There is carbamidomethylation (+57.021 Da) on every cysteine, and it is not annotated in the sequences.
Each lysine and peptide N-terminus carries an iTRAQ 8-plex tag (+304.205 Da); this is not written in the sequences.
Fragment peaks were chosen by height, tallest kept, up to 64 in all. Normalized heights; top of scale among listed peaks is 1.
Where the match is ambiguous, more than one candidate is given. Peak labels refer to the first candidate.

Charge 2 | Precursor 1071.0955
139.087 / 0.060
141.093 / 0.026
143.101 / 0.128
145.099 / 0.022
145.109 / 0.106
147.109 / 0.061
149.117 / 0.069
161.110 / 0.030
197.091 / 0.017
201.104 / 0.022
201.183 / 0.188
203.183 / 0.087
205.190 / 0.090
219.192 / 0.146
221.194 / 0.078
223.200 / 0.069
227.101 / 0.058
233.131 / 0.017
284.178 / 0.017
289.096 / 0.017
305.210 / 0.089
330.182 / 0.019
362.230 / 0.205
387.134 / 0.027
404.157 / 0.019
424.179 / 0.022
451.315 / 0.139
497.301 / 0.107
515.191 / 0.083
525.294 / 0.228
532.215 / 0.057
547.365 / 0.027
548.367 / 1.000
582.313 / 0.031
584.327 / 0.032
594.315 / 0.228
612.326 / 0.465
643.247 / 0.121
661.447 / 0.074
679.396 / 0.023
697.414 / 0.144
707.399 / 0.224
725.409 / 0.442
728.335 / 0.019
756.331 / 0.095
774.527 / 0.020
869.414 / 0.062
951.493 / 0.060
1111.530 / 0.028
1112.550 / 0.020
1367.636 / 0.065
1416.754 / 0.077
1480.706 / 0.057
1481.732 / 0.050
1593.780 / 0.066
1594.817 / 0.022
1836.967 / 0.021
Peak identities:
internal PE	227.101
cleaved tag	305.210
b1	362.230
y1	451.315
a2	497.301
b2	525.294
y2	548.367
a3	584.327
b3-H2O	594.315
b3	612.326
internal PECQQ	643.247
y3	661.447
a4	697.414
b4-H2O	707.399
b4	725.409
internal PECQQL	756.331
y4	774.527
b6	951.493
b7	1111.530
b9	1367.636
y9	1416.754
b10	1480.706
b11	1593.780
Top candidate: GYSIPECQQLLPK
Reliability: 0.99
Formula: C82[13C]14H157N23[15N]2O27S
Error: -2.2 ppm
Bonds covered: 10 of 12
From protein: Citrate synthase (CS, I3RLL2)
Measured neutral mass: 2140.176 Da

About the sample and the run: The peptides come from proteins digested with trypsin. The spectra were recorded on Q Exactive.